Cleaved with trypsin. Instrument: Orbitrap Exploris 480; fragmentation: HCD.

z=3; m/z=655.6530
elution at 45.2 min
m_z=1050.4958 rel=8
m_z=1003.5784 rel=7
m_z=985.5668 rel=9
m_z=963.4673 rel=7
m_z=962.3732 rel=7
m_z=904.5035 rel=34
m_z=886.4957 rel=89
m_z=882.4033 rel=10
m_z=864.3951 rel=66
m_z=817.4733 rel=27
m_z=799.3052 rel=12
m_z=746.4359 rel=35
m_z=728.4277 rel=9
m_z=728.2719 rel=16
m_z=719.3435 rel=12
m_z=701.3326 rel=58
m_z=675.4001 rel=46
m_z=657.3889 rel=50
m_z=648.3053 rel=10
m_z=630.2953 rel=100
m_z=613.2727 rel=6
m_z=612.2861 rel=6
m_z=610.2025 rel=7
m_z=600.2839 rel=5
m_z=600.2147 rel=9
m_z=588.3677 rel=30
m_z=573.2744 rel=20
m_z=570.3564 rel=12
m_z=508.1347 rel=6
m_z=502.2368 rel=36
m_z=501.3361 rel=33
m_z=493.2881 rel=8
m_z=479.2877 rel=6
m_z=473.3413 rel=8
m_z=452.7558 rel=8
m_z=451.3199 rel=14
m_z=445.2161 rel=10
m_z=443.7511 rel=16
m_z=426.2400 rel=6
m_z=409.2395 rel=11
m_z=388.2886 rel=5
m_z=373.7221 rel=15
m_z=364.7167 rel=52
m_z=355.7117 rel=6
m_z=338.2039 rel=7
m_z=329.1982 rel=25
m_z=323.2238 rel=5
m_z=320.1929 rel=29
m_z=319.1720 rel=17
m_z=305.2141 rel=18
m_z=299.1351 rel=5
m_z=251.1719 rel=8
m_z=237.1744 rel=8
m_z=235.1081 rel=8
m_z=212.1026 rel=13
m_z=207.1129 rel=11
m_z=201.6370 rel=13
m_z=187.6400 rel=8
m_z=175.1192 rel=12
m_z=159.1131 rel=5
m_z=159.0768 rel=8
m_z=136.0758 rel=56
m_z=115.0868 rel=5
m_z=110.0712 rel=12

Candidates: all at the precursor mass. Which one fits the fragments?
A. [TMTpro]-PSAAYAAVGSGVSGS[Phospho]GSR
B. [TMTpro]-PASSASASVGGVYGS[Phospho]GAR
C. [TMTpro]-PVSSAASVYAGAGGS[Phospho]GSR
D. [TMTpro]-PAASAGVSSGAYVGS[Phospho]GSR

Best fit: C
Matches among the b and y ions: 2 for A, 1 for B, 13 for C and 2 for D.

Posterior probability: 90%
Alternative assignments: [TMTpro]-PVSSAASVYAGAGGSGS[Phospho]R, probability 5%
Ions assigned under the best match: 136.0758 immonium Y | 159.0768 int(SA) | 175.1192 y1 | 207.1129 int(YA-CO) | 235.1081 int(YA) | 305.2141 intact tag | 319.1720 y3 | 445.2161 y5-H3PO4 | 473.3413 a2 | 501.3361 b2 | 502.2368 y6-H3PO4 | 570.3564 b3-H2O | 573.2744 y7-H3PO4 | 588.3677 b3 | 600.2147 y6 | 630.2953 y8-H3PO4 | 657.3889 b4-H2O | 675.4001 b4 | 701.3326 y9-H3PO4 | 728.2719 y8 | 728.4277 b5-H2O | 746.4359 b5 | 799.3052 y9 | 817.4733 b6 | 864.3951 y10-H3PO4 | 886.4957 b7-H2O | 904.5035 b7 | 962.3732 y10 | 963.4673 y11-H3PO4 | 985.5668 b8-H2O | 1003.5784 b8 | 1050.4958 y12-H3PO4